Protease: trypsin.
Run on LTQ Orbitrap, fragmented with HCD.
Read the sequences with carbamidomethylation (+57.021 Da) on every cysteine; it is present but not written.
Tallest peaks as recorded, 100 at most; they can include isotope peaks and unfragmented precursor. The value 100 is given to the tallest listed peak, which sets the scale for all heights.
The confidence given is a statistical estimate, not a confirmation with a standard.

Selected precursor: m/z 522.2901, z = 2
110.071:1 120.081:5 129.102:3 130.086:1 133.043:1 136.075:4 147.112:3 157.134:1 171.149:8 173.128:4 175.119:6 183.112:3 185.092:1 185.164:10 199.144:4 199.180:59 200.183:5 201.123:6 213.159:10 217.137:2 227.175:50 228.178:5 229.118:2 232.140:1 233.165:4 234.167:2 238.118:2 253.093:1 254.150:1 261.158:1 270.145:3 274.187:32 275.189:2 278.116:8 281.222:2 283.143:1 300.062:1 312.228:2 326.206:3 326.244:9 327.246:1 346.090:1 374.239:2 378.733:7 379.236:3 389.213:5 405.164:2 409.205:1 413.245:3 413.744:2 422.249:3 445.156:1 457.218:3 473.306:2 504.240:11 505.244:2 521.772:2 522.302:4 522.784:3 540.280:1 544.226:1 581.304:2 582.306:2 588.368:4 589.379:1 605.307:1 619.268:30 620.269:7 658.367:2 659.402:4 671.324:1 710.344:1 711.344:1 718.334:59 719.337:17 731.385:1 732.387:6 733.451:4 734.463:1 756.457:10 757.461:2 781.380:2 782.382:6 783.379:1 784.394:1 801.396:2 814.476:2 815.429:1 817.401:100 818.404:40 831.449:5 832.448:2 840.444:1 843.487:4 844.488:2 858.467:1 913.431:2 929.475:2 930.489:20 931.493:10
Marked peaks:
* 171.149 = internal VV-CO
* 175.119 = y1
* 185.164 = internal LV-CO
* 199.144 = internal VV
* 199.180 = a2
* 200.183 = a2 M+1
* 213.159 = internal LV
* 227.175 = b2
* 228.178 = b2 M+1
* 274.187 = y2
* 275.189 = y2 M+1
* 312.228 = internal LVV
* 326.244 = b3
* 327.246 = b3 M+1
* 346.090 = internal DDD
* 389.213 = y3
* 409.205 = y7++
* 445.156 = internal VDDD
* 504.240 = y4
* 505.244 = y4 M+1
* 619.268 = y5
* 620.269 = y5 M+1
* 718.334 = y6
* 719.337 = y6 M+1
* 817.401 = y7
* 818.404 = y7 M+1
* 930.489 = y8
* 931.493 = y8 M+1
Putative peptide: ILVVDDDVR (confidence 99%)
Calculated monoisotopic mass: 1042.5659 Da
Error: -0.2 ppm
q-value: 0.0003
Precursor neutral mass: 1042.566 Da
Order not fixed by the main ion series: none